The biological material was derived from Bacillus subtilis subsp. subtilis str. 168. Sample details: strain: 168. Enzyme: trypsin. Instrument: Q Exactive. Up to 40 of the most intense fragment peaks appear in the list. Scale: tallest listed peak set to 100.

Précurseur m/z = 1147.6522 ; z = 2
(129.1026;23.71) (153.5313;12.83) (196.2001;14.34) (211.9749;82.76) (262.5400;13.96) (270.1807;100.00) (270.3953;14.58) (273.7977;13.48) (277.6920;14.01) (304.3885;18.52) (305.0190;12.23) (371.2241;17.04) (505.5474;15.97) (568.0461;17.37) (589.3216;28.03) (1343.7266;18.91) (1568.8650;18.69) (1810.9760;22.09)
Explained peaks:
| m/z | ion |
|---|---|
| 129.1026 | a_2 |
| 270.1807 | b_3 |
| 371.2241 | y_3-H2O |
| 589.3216 | y_5 |
| 1568.8650 | y_14 |
| 1810.9760 | y_18 |
Ranked matches: {"GVIITGGGALLNGLDQLLAEELK": "60%"}
Measured neutral mass: 2293.290 Da